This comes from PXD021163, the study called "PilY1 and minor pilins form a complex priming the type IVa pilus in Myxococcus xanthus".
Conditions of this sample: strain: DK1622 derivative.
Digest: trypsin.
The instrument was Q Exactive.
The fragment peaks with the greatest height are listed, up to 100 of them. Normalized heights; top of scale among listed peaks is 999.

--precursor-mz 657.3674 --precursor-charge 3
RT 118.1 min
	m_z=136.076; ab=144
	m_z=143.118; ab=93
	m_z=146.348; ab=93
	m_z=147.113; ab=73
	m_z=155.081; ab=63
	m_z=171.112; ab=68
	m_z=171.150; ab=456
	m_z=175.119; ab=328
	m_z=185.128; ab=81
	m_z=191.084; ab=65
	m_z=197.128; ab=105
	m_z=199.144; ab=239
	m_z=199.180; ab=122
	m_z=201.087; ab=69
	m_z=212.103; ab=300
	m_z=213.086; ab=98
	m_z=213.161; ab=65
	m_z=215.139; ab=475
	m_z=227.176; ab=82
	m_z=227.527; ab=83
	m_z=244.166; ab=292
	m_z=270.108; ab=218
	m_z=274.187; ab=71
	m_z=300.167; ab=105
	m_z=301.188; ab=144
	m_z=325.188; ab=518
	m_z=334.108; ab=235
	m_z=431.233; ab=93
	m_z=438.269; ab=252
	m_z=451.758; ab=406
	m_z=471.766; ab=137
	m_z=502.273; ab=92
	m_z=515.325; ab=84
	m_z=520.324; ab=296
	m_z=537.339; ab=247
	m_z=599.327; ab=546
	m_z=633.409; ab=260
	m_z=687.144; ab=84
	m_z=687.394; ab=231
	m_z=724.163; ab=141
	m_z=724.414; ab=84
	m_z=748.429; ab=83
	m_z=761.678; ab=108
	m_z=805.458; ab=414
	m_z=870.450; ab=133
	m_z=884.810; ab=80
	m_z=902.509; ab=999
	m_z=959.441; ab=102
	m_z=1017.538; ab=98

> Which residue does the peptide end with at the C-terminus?
R, arginine.

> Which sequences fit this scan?
  VVPNLLVSMDPGDLFVVR [confident, 99%]

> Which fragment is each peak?
y1+ 175.12; y2+ 274.19; y4+ 520.32; y5+ 633.41; y6+ 748.43; y7+ 805.46; y8+ 902.51; y8++ 451.76; y9+ 1017.54; b2+ 199.14; a2+ 171.15; internal DPG 270.11; internal PNL 325.19; internal SMD 334.11; internal LVSM 431.23; internal PNLL 438.27; internal PNLLV 537.34